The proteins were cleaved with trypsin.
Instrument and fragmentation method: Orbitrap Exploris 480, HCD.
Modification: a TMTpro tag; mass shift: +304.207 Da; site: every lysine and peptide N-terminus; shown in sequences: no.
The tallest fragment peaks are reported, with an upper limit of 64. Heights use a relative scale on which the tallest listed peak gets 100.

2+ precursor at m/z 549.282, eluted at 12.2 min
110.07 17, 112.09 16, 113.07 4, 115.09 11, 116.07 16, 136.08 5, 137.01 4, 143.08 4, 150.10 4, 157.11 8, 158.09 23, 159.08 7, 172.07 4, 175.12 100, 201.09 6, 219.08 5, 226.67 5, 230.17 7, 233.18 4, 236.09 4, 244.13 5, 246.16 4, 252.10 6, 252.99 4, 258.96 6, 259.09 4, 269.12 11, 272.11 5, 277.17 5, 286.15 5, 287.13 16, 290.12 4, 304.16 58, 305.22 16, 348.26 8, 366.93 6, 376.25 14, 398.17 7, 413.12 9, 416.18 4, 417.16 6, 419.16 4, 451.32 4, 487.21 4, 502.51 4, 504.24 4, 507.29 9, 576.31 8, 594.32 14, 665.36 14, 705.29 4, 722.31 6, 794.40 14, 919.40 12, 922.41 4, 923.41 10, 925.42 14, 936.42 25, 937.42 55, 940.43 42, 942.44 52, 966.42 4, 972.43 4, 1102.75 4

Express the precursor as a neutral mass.
1096.549 Da, which is the difference m/z − 1.00728 multiplied by 2.

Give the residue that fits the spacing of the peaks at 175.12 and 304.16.
gap=129.04; residue=glutamate (E); residue mass=129.04

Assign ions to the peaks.
y1 (175.12); y2 (304.16); y4 (504.24); y6 (722.31); b1 (376.25); b2 (507.29); b3 (594.32); b4 (665.36); b5 (794.40); y1-H2O (157.11); y1-NH3 (158.09); y2-H2O (286.15); y2-NH3 (287.13); y3-NH3 (416.18); y4-NH3 (487.21); y6-NH3 (705.29); b3-H2O (576.31); a1 (348.26); internal-MSA-H2O (272.11); internal-MSA (290.12); internal-SAEE (417.16); internal-MSAE (419.16); R-NH3 immonium (112.09); intact tag (305.22)

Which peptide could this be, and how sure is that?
{"AMSAEER": 0.99}

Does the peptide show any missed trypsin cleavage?
No, none.

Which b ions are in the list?
b1, b2, b3, b4 and b5.